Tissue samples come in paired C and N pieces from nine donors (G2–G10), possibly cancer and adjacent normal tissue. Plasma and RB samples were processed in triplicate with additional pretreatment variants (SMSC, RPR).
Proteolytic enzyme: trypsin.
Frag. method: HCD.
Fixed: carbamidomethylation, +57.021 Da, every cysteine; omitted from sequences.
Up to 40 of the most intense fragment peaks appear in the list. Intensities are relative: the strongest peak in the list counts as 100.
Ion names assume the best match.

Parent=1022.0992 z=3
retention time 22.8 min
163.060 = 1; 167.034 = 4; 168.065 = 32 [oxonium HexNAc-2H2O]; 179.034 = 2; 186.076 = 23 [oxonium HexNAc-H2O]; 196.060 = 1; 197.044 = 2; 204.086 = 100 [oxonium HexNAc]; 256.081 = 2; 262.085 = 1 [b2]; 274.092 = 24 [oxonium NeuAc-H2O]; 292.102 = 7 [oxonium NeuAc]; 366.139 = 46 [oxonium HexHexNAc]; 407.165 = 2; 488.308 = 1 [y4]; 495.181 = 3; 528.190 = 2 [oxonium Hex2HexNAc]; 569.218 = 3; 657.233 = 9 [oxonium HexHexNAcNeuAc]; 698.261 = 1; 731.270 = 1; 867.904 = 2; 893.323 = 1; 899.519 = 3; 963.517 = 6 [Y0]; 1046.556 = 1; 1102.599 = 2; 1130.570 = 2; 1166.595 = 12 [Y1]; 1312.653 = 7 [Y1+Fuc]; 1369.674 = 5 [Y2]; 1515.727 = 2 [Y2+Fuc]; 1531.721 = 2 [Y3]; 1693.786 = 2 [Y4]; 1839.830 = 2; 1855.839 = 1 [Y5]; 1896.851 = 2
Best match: N[+2100.7615]M[+15.9949]TLLVEK 90%
Modified residues: an N-glycan of composition HexNAc5Hex4Fuc1NeuAc1 on N1 and oxidation on M2 | Molecular formula: C122H206N16O71S | Calculated mass: 3063.2722 Da | Precursor error: +1.2 ppm | Bonds covered: 2 of 7 | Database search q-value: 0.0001 | Order not shown by the fragments: N1-M2, T3-L4, L5-K8